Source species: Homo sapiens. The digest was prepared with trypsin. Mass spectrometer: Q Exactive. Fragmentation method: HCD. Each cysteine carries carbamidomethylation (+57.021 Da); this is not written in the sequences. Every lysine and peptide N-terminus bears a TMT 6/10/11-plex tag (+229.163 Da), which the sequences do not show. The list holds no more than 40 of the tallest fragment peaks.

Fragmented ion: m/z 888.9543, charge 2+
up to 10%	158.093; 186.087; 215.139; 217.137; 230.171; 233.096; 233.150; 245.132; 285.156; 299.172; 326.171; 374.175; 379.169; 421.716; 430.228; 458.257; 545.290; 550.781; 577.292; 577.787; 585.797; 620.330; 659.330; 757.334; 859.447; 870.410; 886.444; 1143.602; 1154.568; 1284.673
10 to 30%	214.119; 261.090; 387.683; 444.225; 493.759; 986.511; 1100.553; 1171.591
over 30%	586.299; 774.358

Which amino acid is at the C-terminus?
The residue is threonine (T).

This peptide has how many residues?
14 amino acid residues.

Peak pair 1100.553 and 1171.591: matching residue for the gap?
The spacing of 71.038 matches alanine (A), whose residue mass is 71.037.

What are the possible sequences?
NNSNDIVNAIMELT - 0.99

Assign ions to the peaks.
158.093 int(NA-CO), 186.087 int(NA), 214.119 int(VN), 215.139 y2-H2O, 217.137 int(IM-CO), 230.171 tag ion, 233.096 int(ME-CO), 233.150 y2, 245.132 int(IM), 261.090 int(ME), 285.156 int(VNA), 299.172 int(NAI), 374.175 int(IME), 458.257 b2, 545.290 b3, 659.330 b4, 757.334 b5-NH3, 774.358 b5, 870.410 b6-NH3, 986.511 b7, 1100.553 b8, 1143.602 a9, 1154.568 b9-NH3, 1171.591 b9, 1284.673 b10

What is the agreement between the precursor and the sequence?
The calculated m/z comes out at 888.9536, for an error of +0.8 ppm.

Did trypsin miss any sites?
Missed cleavages: none.

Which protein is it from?
Nascent polypeptide-associated complex subunit alpha (NACA, Q13765), residues 201 to 214; it is shared, with other genes numbering 1.